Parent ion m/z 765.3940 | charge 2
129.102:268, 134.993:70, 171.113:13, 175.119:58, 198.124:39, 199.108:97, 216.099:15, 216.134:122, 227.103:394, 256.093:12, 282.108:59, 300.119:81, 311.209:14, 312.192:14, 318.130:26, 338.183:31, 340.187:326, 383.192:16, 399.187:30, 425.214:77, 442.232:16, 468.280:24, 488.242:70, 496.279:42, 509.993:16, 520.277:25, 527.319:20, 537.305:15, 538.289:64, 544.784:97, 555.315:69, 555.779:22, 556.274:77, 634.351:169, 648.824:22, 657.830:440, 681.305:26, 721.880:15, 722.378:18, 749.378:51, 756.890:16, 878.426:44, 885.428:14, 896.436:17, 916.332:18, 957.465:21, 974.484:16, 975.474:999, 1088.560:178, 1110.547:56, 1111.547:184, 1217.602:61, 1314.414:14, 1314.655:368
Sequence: SKPELPQ(+0.98)DGTSTLR [99%]
Mods: deamidation on Q7; Molecular formula: C64H108N18O25; Error: +0.1 ppm; Share of listed intensity explained: 76%; Protein match: Proenkephalin-A (PENK, P01210); Taxon: Homo sapiens; Residues the ladder does not order: G9-L13
Fragment annotation:
y1 175.119
b2-H2O 198.124
b2-NH3 199.108
b2 216.134
internal PE 227.103
internal PEL 340.187
b4 442.232
internal KPEL 468.280
y9++ 488.242
a5 527.319
b5-H2O 537.305
b5-NH3 538.289
y10++ 544.784
b5 555.315
y6 634.351
y12-H2O++ 648.824
y12++ 657.830
internal PELPQ(+0.98)D 681.305
y13++ 721.880
y13++ 13C 722.378
y7 749.378
y8 878.426
b8 896.436
y9-H2O 957.465
y9 975.474
y10 1088.560
y11 1217.602
y12 1314.655

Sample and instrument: Derived from Homo sapiens. Fragmentation technique: HCD.